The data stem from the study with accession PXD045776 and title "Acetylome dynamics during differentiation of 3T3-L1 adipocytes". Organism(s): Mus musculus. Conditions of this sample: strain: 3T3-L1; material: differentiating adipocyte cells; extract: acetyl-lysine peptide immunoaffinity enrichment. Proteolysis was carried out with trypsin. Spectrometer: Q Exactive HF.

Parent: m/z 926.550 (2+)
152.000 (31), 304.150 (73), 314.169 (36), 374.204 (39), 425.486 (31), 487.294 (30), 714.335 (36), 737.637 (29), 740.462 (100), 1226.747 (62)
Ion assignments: [(740.462, "y6"), (1226.747, "y10"), (314.169, "b3 +IAE"), (374.204, "internal PYL"), (487.294, "internal PYLL")]
ID: IAEVGGVPYLLPLVNK[+42.0106]K, probability 0.50; IAEVGGVPYLLPLVNKK[+42.0106], probability 0.10
Localization is not certain.
Observed mass: 1851.085 Da